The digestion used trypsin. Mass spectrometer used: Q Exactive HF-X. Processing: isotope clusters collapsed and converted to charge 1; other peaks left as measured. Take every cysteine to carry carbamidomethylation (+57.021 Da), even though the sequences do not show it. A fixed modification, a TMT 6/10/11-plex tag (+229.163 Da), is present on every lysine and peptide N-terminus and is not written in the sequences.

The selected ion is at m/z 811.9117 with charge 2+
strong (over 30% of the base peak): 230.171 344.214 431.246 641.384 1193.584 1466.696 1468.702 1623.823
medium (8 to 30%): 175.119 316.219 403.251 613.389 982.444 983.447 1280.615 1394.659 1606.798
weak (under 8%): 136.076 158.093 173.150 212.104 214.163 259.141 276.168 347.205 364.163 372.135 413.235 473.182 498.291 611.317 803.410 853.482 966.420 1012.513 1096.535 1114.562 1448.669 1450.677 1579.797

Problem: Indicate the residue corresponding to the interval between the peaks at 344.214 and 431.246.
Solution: The spacing of 87.032 matches serine (S), whose residue mass is 87.032.

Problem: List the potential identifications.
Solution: NSPLPNCTYATR (near certain, 99%)

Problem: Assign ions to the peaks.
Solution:
b4: 641.38
b1: 344.21
whole tag: 230.17
b2: 431.25
a2: 403.25
y1: 175.12
a4: 613.39
a1: 316.22
y8: 982.44
Imm-Y: 136.08
b8-NH3: 1096.54
y2-NH3: 259.14
int PNC: 372.14
y1-NH3: 158.09
b2-H2O: 413.24
b7: 1012.51
y3: 347.21
y5: 611.32
int PNCT: 473.18
y2: 276.17

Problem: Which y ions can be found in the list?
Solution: y1, y2, y3, y5 and y8.

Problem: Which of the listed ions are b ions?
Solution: b1, b2, b4 and b7.

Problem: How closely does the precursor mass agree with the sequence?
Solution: The deviation from the calculated m/z of 811.9115 is +0.2 ppm.

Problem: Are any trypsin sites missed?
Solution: It has none.